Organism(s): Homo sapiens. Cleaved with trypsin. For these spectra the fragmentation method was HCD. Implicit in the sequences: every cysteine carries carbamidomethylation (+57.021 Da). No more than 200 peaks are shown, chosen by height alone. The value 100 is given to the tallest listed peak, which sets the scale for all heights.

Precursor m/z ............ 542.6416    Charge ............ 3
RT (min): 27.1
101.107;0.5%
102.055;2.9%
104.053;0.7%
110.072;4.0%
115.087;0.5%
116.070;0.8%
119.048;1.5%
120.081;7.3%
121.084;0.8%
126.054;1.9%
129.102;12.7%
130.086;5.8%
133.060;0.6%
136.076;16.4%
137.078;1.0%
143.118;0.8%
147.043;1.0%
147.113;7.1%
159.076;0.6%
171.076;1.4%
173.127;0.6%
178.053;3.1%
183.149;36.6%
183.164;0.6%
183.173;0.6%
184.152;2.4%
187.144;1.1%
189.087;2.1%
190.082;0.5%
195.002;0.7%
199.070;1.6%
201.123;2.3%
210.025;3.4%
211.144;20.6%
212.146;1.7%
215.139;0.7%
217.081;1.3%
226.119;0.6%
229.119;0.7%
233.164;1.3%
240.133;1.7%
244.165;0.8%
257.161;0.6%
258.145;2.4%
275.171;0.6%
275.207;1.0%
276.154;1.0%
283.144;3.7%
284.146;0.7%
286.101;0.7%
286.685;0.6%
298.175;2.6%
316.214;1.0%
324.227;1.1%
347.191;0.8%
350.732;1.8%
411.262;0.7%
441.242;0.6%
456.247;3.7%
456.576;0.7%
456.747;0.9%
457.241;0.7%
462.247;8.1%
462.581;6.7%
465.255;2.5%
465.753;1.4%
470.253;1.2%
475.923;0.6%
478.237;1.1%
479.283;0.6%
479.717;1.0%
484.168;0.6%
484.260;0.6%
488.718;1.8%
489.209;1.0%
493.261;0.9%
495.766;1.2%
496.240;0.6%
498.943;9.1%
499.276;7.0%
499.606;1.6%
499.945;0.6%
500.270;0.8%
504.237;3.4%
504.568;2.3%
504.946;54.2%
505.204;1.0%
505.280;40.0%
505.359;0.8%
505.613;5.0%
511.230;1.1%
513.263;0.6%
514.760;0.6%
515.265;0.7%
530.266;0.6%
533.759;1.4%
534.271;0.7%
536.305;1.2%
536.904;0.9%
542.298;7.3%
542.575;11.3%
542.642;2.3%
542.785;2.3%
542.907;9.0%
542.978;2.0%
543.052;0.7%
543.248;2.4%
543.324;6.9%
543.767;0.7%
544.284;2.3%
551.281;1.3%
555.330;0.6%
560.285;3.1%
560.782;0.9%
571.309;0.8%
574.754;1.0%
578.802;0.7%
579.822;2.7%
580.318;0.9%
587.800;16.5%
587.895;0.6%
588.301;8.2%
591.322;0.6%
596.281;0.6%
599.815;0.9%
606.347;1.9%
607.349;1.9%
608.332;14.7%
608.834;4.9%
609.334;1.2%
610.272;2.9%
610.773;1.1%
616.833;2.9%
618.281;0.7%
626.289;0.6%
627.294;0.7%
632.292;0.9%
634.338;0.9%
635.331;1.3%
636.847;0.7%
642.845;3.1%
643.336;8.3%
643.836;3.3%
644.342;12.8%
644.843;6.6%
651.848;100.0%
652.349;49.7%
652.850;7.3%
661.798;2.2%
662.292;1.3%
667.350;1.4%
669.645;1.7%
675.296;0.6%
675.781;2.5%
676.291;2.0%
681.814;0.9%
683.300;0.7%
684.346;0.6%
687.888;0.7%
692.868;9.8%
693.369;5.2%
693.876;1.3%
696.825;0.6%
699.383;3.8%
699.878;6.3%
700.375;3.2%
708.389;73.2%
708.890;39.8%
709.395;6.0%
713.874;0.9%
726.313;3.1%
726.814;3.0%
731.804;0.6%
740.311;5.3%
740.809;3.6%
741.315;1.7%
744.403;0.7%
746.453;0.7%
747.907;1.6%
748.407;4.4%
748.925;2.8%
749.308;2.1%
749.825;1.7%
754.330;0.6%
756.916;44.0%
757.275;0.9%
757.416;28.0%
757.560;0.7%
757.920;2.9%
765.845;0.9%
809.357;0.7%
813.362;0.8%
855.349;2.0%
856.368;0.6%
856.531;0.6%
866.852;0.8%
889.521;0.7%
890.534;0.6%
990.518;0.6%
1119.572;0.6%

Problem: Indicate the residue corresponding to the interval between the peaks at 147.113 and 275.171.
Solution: The gap comes to 128.058. The residue that fits is glutamine (Q), residue mass 128.059.

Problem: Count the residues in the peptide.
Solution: It contains 14 residues.

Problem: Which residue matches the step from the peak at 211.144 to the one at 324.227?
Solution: Spacing 113.083 -> leucine or isoleucine (L/I), residue mass 113.084.

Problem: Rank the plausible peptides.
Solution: IPLSGSNQEIRRQK
Est. probability: 99%

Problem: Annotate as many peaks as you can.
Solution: 147.113 (y1 +K); 275.171 (y2 +Q); 350.732 (y5^2 +IRR); 479.283 (y7^2 +QE); 536.305 (y8^2 +N); 579.822 (y9^2 +S); 608.332 (y10^2 +G); 651.848 (y11^2 +S); 708.389 (y12^2 +L); 756.916 (y13^2 +P); 504.946 (y13^3); 211.144 (b2 +IP); 324.227 (b3 +L); 411.262 (b4 +S); 129.102 (y1-H2O); 130.086 (y1-NH3); 257.161 (y2-H2O); 258.145 (y2-NH3); 571.309 (y9-NH3^2); 599.815 (y10-NH3^2); 642.845 (y11-H2O^2); 643.336 (y11-NH3^2); 699.383 (y12-H2O^2); 699.878 (y12-NH3^2); 747.907 (y13-H2O^2); 748.407 (y13-NH3^2); 183.149 (a2); 542.642 (p^3); 173.127 (int LS-CO); 201.123 (int LS); 298.175 (int PLS); 101.107 (K immonium); 102.055 (E immonium); 184.152 (a2 iso1); 212.146 (b2 iso1); 505.280 (y13^3 iso1); 505.613 (y13^3 iso2); 542.978 (p^3 iso1); 580.318 (y9^2 iso1); 608.834 (y10^2 iso1); 609.334 (y10^2 iso2); 643.836 (y11-NH3^2 iso1); 652.349 (y11^2 iso1); 652.850 (y11^2 iso2); 700.375 (y12-NH3^2 iso1); 708.890 (y12^2 iso1); 709.395 (y12^2 iso2); 757.416 (y13^2 iso1); 757.920 (y13^2 iso2)